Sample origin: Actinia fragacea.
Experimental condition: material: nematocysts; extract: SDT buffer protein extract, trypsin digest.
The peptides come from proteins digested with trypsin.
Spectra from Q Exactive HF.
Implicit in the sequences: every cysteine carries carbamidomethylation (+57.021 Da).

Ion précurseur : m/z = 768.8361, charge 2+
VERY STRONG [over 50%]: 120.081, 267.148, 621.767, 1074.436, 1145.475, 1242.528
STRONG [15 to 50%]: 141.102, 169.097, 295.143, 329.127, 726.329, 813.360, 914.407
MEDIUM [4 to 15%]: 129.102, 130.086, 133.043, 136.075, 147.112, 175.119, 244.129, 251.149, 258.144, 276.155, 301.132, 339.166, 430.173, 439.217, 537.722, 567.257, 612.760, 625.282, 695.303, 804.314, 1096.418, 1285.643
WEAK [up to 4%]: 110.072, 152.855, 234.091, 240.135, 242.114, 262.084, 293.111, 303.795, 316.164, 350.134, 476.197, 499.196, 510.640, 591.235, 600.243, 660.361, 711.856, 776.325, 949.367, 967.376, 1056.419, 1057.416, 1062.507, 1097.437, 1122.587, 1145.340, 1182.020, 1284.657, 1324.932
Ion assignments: 621.767: y11^2+ | 120.081: imm. F | 1242.528: y11 | 267.148: a2 | 1074.436: y9 | 1145.475: y10 | 914.407: y8 | 169.097: int. PA | 813.360: y7 | 141.102: int. PA-CO | 329.127: int. PAC | 295.143: b2 | 726.329: y6 | 147.112: y1 | 439.217: y3 | 625.282: y5 | 695.303: y12^2+ | 136.075: imm. Y | 133.043: imm. C(cam) | 129.102: y1-H2O | 612.760: y11-H2O^2+ | 276.155: y2 | 430.173: int. PACT | 537.722: y9^2+ | 258.144: y2-H2O | 130.086: y1-NH3 | 1057.416: y9-NH3 | 293.111: int. EY | 316.164: int. FPA | 234.091: int. CT-CO | 262.084: int. CT | 350.134: int. GEY | 1056.419: y9-H2O | 476.197: int. FPAC
Match: FFPACTSTGEYEK
Confidence in the match: 0.99
Monoisotopic mass: 1535.6602 Da
Mass error: -1.7 ppm
Intensity explained: 88%
Bonds covered: 11 of 12